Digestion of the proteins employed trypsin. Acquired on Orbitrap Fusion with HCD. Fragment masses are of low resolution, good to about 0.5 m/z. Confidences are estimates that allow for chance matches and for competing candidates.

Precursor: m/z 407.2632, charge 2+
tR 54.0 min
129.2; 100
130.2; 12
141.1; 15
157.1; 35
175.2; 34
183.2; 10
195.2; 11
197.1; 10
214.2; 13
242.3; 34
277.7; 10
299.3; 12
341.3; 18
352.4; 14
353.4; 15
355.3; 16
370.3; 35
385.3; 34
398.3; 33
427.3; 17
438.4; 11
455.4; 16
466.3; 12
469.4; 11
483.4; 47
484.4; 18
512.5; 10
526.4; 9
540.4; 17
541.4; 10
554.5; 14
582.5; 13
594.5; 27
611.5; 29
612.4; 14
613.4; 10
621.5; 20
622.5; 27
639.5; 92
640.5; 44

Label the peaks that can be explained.
y2+ +VG at 175.2 | b2+ +KL at 242.3 | b3+ +Q at 370.3 | b4+ +L at 483.4 | b5+ +V at 582.5 | b6+ +G at 639.5 | b3-H2O+ at 352.4 | b4-NH3+ at 466.3 | b6-H2O+ at 621.5 | b6-NH3+ at 622.5 | a4+ at 455.4 | a6+ at 611.5 | a2+ or y3-H2O+ at 214.2 | precursor-H2O++ at 398.3 | b4+ iso1 at 484.4 | b6+ iso1 at 640.5

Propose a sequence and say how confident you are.
KLQLVGVG (98%)

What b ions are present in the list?
b2, b3, b4, b5 and b6.

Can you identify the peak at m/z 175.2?
Peak at m/z 175.2, assigned y2+: the last 2 residues (VG), charge 1+.

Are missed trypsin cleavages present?
The chain stayed uncut after K1, which makes 1.

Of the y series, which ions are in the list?
y2.